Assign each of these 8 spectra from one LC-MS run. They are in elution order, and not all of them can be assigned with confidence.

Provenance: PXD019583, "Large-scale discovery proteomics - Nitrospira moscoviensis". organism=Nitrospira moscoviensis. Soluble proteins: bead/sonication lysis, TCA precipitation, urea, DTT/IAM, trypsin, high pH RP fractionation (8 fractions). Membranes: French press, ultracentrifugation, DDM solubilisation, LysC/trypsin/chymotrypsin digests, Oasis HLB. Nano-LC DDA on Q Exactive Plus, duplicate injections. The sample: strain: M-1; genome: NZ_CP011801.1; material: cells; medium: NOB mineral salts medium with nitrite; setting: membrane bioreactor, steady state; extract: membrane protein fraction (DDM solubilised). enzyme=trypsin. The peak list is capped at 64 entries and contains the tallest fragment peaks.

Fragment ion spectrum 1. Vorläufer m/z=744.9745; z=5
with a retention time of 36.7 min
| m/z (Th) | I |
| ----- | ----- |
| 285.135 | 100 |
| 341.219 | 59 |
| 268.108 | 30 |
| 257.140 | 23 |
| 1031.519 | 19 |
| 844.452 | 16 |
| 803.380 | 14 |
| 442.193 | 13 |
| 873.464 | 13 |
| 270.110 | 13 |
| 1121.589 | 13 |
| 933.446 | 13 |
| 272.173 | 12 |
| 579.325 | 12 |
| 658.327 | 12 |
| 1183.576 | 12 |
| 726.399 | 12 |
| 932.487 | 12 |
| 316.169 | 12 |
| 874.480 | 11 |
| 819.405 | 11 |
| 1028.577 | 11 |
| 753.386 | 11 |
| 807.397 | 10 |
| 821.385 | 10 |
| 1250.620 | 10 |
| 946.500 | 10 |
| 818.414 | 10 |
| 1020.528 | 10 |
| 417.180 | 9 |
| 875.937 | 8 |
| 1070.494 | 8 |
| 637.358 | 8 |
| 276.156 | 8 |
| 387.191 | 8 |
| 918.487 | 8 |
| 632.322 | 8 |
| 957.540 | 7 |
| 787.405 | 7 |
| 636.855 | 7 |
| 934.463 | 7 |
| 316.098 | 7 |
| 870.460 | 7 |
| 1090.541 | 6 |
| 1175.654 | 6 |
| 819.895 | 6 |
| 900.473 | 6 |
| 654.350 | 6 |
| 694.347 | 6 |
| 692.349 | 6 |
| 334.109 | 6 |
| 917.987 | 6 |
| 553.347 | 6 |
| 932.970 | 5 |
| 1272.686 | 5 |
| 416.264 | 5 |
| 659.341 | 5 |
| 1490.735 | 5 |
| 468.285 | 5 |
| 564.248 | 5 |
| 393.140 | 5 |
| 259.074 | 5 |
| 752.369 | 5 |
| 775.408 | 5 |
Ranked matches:
- FHPGDFFKEPLPQTDVLIM(+15.99)GHILHDWNLEEK picked at isotope +2	more likely than not
- FHPGDFFKEPLPQ(+0.98)TDVLIM(+15.99)GHILHDWNLEEK picked at isotope +1	less likely
Peak annotations, taking the likeliest candidate: a2 257.140, int PGD 270.110, y2 276.156, b2 285.135, y3-H2O 387.191, int PGDF 417.180, int PQTD 442.193, int KEPL 468.285, int PGDFF 564.248, y5 632.322, int PQTDVL 654.350, b11^2 658.327, y6 818.414, y13^2 819.405, y14^2 875.937, y15-CH4SO^2 900.473, y15^2 932.487, y7 933.446, y8 1070.494, y9 1183.576, y21-NH3^2 1250.620, y12 1490.735

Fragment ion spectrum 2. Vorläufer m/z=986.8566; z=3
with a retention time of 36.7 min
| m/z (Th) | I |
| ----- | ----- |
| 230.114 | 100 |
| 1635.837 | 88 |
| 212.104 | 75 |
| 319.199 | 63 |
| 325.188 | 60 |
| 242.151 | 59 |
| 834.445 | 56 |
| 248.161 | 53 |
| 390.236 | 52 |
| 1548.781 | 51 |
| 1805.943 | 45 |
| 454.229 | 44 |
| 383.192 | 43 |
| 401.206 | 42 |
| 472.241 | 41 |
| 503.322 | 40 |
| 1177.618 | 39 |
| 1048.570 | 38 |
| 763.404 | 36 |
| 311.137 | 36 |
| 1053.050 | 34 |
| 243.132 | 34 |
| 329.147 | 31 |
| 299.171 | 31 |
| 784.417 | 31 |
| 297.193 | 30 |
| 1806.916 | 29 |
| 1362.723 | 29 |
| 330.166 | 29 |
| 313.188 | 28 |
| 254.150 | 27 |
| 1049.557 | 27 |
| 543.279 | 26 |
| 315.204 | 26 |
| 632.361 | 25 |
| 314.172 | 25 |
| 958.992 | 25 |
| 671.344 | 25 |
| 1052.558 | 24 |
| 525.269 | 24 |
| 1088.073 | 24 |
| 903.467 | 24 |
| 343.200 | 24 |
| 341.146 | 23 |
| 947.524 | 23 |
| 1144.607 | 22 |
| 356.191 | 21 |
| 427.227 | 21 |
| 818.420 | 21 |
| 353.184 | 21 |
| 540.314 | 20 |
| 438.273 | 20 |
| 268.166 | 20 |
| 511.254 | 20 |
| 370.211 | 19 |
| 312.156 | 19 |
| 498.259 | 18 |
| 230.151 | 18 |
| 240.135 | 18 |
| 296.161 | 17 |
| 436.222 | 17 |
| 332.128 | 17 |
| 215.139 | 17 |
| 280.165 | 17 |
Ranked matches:
- AASLEAQLAGLQGISGEK(+57.02)ETLAMELAATK	highly likely
Peak annotations: b3-H2O 212.104, int TL 215.139, b3 230.114, y2-H2O 230.151, int QL 242.151, int LE 243.132, y2 248.161, int LEA-H2O 296.161, int GLQ 299.171, int EAQ-H2O 311.137, int SLE-H2O 312.156, int AQL 313.188, int LEA 314.172, a4 315.204, y3 319.199, b4-H2O 325.188, int EAQ 329.147, int SLE 330.166, int AME 332.128, b4 343.200, int GLQG 356.191, int QLAG 370.211, y4 390.236, int ASLE 401.206, b5-H2O 454.229, b5 472.241, y5 503.322, b6-H2O 525.269, b6 543.279, y6 632.361, b7 671.344, y7 763.404, b8 784.417, y15^2 818.420, y8 834.445, y17^2 903.467, y9 947.524, y18-NH3^2 958.992, y10 1048.570, y20^2 1052.558, y20^2 isotope 1053.050, y21^2 1088.073, y22^2 1144.607, y11 1177.618, y12 1362.723, y14 1548.781, y15 1635.837, y17 1805.943

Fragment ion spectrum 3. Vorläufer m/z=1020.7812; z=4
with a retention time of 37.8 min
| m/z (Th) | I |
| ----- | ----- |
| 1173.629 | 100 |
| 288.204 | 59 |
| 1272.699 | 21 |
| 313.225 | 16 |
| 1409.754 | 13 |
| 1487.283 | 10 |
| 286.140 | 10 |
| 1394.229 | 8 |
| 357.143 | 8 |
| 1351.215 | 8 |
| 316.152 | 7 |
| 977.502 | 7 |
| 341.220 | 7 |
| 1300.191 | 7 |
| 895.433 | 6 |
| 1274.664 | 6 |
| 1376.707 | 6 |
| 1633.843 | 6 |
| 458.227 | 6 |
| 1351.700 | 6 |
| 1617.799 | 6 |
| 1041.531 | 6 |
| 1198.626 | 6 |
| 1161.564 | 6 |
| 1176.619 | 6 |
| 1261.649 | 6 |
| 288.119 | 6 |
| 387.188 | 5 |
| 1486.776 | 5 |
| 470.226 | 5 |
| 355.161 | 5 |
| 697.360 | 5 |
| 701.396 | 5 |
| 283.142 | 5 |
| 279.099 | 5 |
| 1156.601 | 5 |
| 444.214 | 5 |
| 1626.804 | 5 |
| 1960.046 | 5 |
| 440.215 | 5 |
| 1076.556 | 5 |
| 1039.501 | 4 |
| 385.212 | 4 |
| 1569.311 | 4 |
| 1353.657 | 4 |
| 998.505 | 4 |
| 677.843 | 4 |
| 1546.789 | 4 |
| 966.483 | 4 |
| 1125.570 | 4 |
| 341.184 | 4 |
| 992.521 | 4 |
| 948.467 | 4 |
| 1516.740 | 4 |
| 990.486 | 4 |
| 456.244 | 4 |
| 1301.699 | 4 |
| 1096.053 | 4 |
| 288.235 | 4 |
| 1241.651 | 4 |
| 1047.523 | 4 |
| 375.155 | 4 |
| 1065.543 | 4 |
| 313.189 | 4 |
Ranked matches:
- AVGIDTASIDYGQSTGFEAHVVLLSHHVPVFENLADLR picked at isotope +2	highly likely
Peak annotations: int DY 279.099, int GID 286.140, int DTA 288.119, y2 288.204, a4 313.225, int SID 316.152, b4 341.220, y3-H2O 385.212, int GIDT 387.188, b5 456.244, b8-H2O 697.360, y6 701.396, y8 977.502, y9 1076.556, y10-NH3 1156.601, y10 1173.629, y11 1272.699, y23^2 1300.191, y25^2 1394.229, y12 1409.754, y27^2 1486.776, y27^2 isotope 1487.283, y13 1546.789, y14 1633.843

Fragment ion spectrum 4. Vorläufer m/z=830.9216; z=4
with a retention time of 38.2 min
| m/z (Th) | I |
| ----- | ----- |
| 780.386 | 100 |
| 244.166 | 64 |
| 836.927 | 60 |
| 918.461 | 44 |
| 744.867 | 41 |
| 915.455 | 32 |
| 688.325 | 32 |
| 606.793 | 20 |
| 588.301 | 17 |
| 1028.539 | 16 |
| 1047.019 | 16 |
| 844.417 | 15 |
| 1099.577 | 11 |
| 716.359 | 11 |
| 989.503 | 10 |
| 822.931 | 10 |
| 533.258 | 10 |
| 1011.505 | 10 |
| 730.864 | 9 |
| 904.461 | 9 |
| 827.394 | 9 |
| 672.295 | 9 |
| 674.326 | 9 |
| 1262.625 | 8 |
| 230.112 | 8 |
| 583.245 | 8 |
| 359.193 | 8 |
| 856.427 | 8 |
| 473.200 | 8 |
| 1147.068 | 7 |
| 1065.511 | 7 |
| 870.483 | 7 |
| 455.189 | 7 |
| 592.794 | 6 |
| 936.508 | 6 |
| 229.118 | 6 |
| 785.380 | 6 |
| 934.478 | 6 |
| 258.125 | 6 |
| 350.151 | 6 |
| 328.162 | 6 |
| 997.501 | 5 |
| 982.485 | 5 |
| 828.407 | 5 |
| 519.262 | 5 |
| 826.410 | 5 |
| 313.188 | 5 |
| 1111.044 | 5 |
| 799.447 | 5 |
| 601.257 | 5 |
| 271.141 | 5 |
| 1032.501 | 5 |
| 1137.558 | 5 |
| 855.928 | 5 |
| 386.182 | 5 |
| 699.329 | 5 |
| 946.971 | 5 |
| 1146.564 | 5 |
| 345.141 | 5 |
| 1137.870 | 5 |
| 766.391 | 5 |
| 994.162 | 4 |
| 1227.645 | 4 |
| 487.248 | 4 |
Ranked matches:
- VGEIDNRGSHFYLALYWAQALAQQTQDPK picked at isotope +1	almost certain
Peak annotations: int ID 229.118, int QT 230.112, y2 244.166, int WA 258.125, int AQA 271.141, int QAL 313.188, int AQQ 328.162, int TQD 345.141, int YW 350.151, y3 359.193, int DNR 386.182, int QTQD 473.200, y4 487.248, b10^2 533.258, y5 588.301, b11^2 606.793, b12^2 688.325, y6-NH3 699.329, y6 716.359, b13^2 744.867, b7-H2O 766.391, b14^2 780.386, p-NH3^4 826.410, y7-NH3 827.394, b15-NH3^2 828.407, b15^2 836.927, y7 844.417, y8 915.455, b16^2 918.461, b17^2 1011.505, y9 1028.539, b18^2 1047.019, b10 1065.511, y10 1099.577, b19^2 1111.044, b20-H2O^2 1137.558, b20^2 1146.564, b20^2 isotope 1147.068, y11 1227.645

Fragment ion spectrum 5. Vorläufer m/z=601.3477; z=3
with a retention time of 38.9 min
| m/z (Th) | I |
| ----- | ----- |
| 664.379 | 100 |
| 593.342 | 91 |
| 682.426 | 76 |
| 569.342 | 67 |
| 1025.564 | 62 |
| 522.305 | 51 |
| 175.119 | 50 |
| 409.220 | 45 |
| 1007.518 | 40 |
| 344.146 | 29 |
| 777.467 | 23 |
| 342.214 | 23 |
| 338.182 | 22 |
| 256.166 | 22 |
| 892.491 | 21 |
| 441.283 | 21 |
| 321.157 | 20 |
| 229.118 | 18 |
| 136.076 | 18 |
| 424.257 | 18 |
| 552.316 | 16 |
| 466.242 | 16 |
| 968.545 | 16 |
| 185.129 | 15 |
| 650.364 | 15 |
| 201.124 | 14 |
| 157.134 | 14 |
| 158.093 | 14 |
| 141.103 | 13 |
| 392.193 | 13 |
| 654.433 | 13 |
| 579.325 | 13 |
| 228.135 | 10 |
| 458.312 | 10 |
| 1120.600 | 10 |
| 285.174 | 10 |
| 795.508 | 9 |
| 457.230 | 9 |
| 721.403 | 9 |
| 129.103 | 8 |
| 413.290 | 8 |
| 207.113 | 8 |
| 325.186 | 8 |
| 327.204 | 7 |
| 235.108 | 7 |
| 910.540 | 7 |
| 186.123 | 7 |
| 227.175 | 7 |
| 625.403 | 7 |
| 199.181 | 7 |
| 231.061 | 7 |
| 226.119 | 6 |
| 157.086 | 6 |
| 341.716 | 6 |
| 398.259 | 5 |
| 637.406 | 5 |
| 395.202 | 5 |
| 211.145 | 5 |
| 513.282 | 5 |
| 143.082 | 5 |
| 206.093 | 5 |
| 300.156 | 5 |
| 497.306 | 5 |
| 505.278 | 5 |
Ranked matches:
- (+57.02)-KGVVQILDDLAALAYR	about even
- K(+57.02)GVVQILDDLAALAYR	less likely
Peak annotations, taking the likeliest candidate: immonium Y 136.076, int AA 143.082, int LA-CO 157.134, y1-NH3 158.093, y1 175.119, int LA 185.129, b1 186.123, int IL-CO 199.181, int LD-CO 201.124, int AY-CO 207.113, b2-NH3 226.119, int IL 227.175, int VQ 228.135, int LD 229.118, int DD 231.061, int AY 235.108, int GVV 256.166, b5^2 285.174, int DLA 300.156, y2-NH3 321.157, b3-NH3 325.186, int VVQ 327.204, y2 338.182, b6^2 341.716, b3 342.214, int LDD 344.146, y3-NH3 392.193, b7^2 398.259, y3 409.220, a4 413.290, b4-NH3 424.257, b4 441.283, int ILDD 457.230, y4-NH3 505.278, b9^2 513.282, y4 522.305, b5-NH3 552.316, b5 569.342, y5 593.342, a6 654.433, y6 664.379, b6 682.426, y7 777.467, b7 795.508, y8 892.491, b8 910.540, y9 1007.518, b9 1025.564, y10 1120.600

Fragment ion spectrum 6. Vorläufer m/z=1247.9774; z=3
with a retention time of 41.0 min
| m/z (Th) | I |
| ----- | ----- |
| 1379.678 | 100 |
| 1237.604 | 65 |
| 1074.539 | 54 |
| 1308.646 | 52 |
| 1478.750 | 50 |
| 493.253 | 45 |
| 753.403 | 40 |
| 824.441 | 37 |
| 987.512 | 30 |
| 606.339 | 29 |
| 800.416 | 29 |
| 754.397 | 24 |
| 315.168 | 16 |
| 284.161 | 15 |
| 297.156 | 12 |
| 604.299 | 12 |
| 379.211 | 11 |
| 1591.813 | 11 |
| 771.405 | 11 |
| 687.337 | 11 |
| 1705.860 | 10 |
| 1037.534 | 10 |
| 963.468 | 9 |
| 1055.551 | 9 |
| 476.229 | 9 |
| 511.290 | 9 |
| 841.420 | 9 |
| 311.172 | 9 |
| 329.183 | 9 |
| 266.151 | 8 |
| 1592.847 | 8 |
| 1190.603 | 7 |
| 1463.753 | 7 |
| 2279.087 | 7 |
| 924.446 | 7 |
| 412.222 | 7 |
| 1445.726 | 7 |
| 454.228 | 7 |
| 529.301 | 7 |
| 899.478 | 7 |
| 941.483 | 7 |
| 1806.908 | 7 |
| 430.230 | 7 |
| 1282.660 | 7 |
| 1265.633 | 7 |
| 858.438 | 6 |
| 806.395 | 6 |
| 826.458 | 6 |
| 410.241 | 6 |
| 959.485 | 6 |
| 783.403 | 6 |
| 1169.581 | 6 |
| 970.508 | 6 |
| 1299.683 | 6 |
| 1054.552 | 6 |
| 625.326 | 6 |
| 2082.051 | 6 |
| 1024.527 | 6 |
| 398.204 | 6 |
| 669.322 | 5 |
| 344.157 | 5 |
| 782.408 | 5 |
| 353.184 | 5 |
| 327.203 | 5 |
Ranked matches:
- VNTLTNQSTIGGLYPVSSTTNLVAAYSYAFINFGR picked at isotope +2	almost certain
Peak annotations: int PVS-H2O 266.151, int PVS 284.161, b3-H2O 297.156, int NTL-H2O 311.172, b3 315.168, int NLV 327.203, int NTL 329.183, int TNQ 344.157, y3 379.211, b4-H2O 410.241, int NTLT 430.230, y4-NH3 476.229, y4 493.253, b5-H2O 511.290, b5 529.301, y5 606.339, b6-H2O 625.326, y6 753.403, b7 771.405, y7 824.441, b8-NH3 841.420, b8 858.438, b9-H2O 941.483, b9 959.485, y8 987.512, b10-H2O 1054.552, b10-NH3 1055.551, y9 1074.539, b12-NH3 1169.581, y10 1237.604, b13-NH3 1282.660, b13 1299.683, y11 1308.646, y12 1379.678, b14-NH3 1445.726, y13 1478.750, y14 1591.813, y15 1705.860, y16 1806.908, y19 2082.051

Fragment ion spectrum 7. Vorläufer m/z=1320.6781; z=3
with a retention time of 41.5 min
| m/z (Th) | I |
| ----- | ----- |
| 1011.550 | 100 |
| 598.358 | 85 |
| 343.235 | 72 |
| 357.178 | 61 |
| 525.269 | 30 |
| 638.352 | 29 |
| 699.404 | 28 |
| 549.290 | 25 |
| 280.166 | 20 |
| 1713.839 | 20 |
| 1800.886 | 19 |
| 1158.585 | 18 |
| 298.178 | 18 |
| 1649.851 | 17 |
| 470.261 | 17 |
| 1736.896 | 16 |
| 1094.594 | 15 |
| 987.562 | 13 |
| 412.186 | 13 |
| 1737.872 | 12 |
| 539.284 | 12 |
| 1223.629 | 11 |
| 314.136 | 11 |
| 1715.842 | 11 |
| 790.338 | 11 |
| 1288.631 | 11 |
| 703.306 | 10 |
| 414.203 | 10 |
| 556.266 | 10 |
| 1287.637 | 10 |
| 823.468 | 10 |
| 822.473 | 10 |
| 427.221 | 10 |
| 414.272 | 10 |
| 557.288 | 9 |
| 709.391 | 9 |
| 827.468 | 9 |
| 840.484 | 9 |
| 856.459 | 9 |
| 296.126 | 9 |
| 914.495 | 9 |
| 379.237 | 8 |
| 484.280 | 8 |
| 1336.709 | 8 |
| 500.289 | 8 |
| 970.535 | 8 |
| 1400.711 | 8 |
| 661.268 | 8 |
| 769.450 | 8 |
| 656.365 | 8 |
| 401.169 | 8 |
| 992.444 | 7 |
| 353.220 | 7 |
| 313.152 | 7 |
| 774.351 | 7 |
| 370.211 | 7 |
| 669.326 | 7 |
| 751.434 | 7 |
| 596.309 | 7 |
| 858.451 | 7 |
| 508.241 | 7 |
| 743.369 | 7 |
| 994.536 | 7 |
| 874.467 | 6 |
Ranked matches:
- NEILSVIAFLQQMSGEPISVSPSELEM(+15.99)PSQTPSAPVK picked at isotope +3	highly likely
Peak annotations: int PIS-H2O 280.166, int PSE-H2O 296.126, int PIS 298.178, int PSQ 313.152, int PSE 314.136, y3 343.235, b3 357.178, int LQQ 370.211, int SPSE 401.169, int PSQT 414.203, y4 414.272, int EPIS 427.221, b4 470.261, y5-NH3 484.280, b5-H2O 539.284, int PSELE 556.266, b5 557.288, y6 598.358, b6-H2O 638.352, b6 656.365, y7 699.404, b7-H2O 751.434, b7 769.450, b8-H2O 822.473, b8-NH3 823.468, y8 827.468, b8 840.484, y9 914.495, b9-NH3 970.535, b9 987.562, y10-NH3 994.536, y10 1011.550, y11-CH4SO 1094.594, y11 1158.585, y12-CH4SO 1223.629, y12 1287.637, y12 isotope 1288.631, y13-CH4SO 1336.709, y13 1400.711, y16-CH4SO 1649.851, y16 1713.839, y17 1800.886

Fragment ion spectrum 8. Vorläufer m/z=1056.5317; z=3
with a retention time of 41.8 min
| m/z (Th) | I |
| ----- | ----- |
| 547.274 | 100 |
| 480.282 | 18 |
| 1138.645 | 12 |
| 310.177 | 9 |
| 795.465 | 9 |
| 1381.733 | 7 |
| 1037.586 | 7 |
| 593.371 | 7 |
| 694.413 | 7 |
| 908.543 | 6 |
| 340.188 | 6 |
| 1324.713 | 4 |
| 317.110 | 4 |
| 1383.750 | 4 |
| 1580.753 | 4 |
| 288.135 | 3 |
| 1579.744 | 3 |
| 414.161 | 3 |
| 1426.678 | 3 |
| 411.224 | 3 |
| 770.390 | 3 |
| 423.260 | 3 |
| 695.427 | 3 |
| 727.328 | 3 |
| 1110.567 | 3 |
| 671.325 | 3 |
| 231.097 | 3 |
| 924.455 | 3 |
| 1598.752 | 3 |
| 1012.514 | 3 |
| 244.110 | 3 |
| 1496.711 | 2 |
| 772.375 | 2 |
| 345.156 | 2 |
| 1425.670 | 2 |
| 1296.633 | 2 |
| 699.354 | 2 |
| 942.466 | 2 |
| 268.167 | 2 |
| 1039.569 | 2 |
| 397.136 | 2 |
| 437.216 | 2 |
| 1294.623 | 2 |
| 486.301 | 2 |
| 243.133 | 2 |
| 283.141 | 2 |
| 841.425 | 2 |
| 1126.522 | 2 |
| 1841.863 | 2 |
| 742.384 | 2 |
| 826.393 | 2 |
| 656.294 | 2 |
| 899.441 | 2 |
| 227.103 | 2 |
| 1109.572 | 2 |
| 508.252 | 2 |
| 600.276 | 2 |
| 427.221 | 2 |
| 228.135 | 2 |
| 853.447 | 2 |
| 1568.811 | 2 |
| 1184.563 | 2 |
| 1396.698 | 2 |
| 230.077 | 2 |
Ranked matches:
- SDNPLEAVYHGLEATWGWTELTTIGLYK picked at isotope +3	almost certain
Peak annotations: y2 310.177, b3 317.110, int PLE 340.188, int TWG 345.156, b4-NH3 397.136, int PLEA 411.224, b4 414.161, y3 423.260, int HGLE 437.216, y4 480.282, y5 593.371, b6 656.294, y6 694.413, b7 727.328, y7 795.465, b8 826.393, y8 908.543, y9 1037.586, b10 1126.522, y10 1138.645, b12 1296.633, y11 1324.713, y12 1381.733, b13 1425.670, b13 isotope 1426.678, b14 1496.711, b15-H2O 1579.744, b15-NH3 1580.753